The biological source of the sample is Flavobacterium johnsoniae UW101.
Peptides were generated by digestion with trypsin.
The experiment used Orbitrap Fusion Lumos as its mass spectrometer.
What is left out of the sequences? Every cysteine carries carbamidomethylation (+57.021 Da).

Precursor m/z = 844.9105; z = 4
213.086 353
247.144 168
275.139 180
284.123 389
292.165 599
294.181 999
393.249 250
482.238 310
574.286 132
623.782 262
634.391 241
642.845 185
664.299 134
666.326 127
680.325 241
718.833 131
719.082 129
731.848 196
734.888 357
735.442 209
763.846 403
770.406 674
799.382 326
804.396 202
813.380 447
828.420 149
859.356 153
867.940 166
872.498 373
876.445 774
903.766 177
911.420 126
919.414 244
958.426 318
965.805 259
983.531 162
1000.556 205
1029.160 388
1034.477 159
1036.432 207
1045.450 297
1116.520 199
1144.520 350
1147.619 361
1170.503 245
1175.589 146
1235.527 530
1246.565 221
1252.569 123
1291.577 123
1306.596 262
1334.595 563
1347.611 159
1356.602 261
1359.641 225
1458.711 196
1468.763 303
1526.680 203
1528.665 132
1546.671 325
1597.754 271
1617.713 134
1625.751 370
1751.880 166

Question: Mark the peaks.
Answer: y(2) +FK 294.181, y(3) +V 393.249, y(6) +AGL 634.391, y(7) +T 735.442, y(8) +H 872.498, y(9) +Q 1000.556, y(10) +F 1147.619, y(11)(2+) +H 642.845, y(13) +PS 1468.763, y(13)(2+) 734.888, y(14)(2+) +A 770.406, y(16) +PD 1751.880, y(16)(2+) 876.445, y(26)(3+) 903.766, y(28)(3+) +SV 965.805, y(29)(3+) +W[Trp->Kynurenin] 1029.160, b(2) +YK 292.165, b(3) +W[Trp->Kynurenin] 482.238, b(11)(2+) 664.299, b(14) +AAG 1526.680, b(14)(2+) 763.846, b(15) +V 1625.751, b(15)(2+) 813.380, b(17)(2+) +PD 919.414, y(9)-NH3 983.531, y(16)-NH3(2+) 867.940, b(2)-NH3 275.139, a(15) 1597.754, internal-PD 213.086, internal-VF 247.144, internal-PDA 284.123

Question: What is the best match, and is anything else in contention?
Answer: YKW[Trp->Kynurenin]SVSGDREDAAGVPDAPSHFQHTAGLVFK - probable, 85% / something else - outside chance, 15%

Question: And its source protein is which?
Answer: OmpA/MotB domain protein (Fjoh_0697, A5FM39), residues 185 to 215.

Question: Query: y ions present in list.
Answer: y2, y3, y6, y7, y8, y9, y10, y11, y13, y14, y16, y26, y28 and y29.

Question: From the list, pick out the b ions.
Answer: b2, b3, b11, b14, b15 and b17.

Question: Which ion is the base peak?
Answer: At m/z 294.181 the ion is y(2), which denotes the last 2 residues (FK), charge 1+.